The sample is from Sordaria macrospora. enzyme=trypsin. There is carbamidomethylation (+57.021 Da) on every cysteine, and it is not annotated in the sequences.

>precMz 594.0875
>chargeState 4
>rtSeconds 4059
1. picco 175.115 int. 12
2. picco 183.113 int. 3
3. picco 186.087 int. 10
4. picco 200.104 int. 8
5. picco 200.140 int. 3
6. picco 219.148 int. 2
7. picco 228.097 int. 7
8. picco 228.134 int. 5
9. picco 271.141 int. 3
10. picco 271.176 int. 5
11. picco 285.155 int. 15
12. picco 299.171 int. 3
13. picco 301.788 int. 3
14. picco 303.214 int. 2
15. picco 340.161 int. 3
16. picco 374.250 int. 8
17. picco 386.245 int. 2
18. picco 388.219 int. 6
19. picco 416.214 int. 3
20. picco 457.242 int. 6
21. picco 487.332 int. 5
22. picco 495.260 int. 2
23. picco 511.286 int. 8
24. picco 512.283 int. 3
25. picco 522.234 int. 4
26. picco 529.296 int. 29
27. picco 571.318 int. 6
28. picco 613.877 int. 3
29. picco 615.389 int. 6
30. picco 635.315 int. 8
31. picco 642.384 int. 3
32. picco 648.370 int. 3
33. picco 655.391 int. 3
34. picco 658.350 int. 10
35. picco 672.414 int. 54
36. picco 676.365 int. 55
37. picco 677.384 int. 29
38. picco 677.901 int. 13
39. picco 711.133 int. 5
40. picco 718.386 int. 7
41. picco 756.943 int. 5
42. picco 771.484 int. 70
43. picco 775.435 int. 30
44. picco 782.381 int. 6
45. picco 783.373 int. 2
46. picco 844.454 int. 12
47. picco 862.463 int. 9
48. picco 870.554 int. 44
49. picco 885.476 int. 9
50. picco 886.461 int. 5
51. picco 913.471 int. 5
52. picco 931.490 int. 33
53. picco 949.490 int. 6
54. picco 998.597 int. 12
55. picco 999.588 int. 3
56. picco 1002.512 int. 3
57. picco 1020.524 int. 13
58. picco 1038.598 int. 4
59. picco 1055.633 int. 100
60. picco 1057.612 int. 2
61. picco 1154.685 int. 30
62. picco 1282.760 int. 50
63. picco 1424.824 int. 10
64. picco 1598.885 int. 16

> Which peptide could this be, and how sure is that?
  KGETIFVSSAAGAVGQVVGQIAKR (confidence 0.99)

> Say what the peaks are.
| m/z | ion |
|---|---|
| 186.087 | internal GQ |
| 200.104 | internal AAG |
| 200.140 | internal AK |
| 228.134 | internal QV |
| 271.141 | internal AAGA |
| 285.155 | internal VGQ |
| 299.171 | internal GQI |
| 303.214 | y2 |
| 374.250 | y3 |
| 386.245 | y7++ |
| 388.219 | b7++ |
| 416.214 | b4 |
| 487.332 | y4 |
| 511.286 | b5-H2O |
| 529.296 | b5 |
| 615.389 | y5 |
| 648.370 | a6 |
| 655.391 | y6-NH3 |
| 658.350 | b6-H2O |
| 672.414 | y6 |
| 676.365 | b6 |
| 771.484 | y7 |
| 775.435 | b7 |
| 844.454 | b8-H2O |
| 862.463 | b8 |
| 870.554 | y8 |
| 931.490 | b9-H2O |
| 949.490 | b9 |
| 998.597 | y9 |
| 1002.512 | b10-H2O |
| 1020.524 | b10 |
| 1038.598 | y10-NH3 |
| 1055.633 | y10 |
| 1154.685 | y11 |
| 1282.760 | y13 |
| 1424.824 | y15 |
| 1598.885 | y17 |

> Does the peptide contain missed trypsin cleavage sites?
Yes; the enzyme missed 2, after K1 and K23.

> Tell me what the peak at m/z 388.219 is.
Peak at m/z 388.219, assigned b7++: the first 7 residues (KGETIFV), charge 2+.